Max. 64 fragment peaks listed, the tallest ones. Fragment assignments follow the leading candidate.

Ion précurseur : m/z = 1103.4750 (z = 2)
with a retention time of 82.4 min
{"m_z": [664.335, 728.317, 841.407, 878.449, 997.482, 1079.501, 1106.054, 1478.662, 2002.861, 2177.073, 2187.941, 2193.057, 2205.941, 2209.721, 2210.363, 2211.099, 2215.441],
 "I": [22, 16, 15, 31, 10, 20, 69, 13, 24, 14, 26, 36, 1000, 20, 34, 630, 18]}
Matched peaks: 728.317 (y6); 841.407 (y7); 1079.501 (y9); 1478.662 (b13); 2205.941 (precursor)
Rank 1: TTFDEAM[Dioxidation]ADLHTLSEDSYK
Confidence: very low, 35%
Alternative assignments: something else (medium, 65%)

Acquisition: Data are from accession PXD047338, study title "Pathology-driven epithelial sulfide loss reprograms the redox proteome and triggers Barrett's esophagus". Source species: Homo sapiens. Recorded for this sample: material: esophageal biopsy. Proteins were proteolysed with trypsin. Mass spectrometer used: timsTOF Pro 2.